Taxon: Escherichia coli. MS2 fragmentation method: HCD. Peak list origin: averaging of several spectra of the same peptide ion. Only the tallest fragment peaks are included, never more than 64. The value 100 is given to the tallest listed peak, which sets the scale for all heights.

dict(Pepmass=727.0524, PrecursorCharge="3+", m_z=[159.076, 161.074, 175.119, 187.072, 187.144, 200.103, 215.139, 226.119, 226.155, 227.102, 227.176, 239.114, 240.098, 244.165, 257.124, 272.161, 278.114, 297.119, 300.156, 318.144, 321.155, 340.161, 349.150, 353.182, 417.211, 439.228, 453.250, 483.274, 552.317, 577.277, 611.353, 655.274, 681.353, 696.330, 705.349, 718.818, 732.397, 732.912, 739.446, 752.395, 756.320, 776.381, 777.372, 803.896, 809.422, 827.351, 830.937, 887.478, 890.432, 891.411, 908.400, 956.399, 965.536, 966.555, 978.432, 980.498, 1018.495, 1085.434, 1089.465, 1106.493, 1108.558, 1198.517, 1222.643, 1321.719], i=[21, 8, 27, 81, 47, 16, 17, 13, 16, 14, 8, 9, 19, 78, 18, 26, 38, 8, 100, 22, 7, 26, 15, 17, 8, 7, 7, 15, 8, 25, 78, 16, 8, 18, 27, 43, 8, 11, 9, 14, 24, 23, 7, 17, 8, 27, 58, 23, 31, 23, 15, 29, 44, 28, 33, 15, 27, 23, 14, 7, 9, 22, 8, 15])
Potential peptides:
#1 GEILGGM(ox)AA(me3)VEQPEKPAAQPK	0.90
Modified residues: oxidation on M7 and trimethylation on A9
Chemical formula: C95H159N25O31S
Calculated monoisotopic mass: 2178.1355 Da
Explained intensity: 36%
Bond coverage: 8 of 20
Protein: Small ribosomal subunit protein uS3 (rpsC, P0A7V3)
Residues: 205-225
Order not shown by the fragments: G1-E2, L4-A9, E11-Q12, P13-E14, P16-Q19, P20-K21
Matched peaks:
- 159.076: a_2
- 187.072: b_2
- 226.155: y_2-H2O
- 244.165: y_2
- 272.161: a_3
- 300.156: b_3
- 483.274: y_9++
- 611.353: y_6
- 681.353: b_8-CH4SO
- 739.446: y_7
- 965.536: y_9
- 966.555: y_9 13C
- 1222.643: y_11
- 1321.719: y_12